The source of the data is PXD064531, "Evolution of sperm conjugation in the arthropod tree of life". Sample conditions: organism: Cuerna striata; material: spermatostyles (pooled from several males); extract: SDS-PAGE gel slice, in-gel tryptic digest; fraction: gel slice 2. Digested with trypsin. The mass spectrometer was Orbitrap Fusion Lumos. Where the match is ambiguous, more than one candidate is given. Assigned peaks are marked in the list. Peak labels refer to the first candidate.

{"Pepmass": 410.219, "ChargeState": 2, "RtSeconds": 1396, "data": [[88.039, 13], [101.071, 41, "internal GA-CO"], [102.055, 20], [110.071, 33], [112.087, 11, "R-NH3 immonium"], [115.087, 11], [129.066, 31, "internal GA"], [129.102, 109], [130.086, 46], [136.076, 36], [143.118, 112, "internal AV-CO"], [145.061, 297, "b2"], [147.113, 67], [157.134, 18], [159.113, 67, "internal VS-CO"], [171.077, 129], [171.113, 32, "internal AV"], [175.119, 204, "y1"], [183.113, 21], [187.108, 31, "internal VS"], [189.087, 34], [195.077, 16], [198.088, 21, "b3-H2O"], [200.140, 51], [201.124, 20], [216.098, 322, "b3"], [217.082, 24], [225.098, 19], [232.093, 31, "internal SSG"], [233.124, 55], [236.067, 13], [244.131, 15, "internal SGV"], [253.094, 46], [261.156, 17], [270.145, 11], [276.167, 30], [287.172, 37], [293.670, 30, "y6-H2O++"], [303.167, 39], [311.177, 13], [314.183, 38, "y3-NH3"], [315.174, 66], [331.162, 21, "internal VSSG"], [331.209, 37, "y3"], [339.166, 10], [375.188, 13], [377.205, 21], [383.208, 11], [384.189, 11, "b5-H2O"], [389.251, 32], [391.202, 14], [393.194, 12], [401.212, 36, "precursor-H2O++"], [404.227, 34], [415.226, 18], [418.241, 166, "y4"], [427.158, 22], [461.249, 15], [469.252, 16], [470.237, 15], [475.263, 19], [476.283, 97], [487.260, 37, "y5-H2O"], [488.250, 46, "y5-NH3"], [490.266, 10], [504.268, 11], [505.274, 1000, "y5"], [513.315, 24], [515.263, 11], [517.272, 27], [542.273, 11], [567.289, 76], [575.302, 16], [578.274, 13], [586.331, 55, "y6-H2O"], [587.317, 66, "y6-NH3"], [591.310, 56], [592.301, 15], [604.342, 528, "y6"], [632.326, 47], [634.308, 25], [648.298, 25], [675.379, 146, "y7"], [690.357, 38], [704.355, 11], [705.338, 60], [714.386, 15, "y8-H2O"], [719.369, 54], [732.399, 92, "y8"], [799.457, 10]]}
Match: SGAVSSGVR
Confidence in the match: 99%
PTMs: none; Formula: C32H58N12O13; Calculated monoisotopic mass: 818.4246 Da; Bond coverage: 7 of 8; Neutral mass: 818.423 Da; Residues the ladder does not order: G7-V8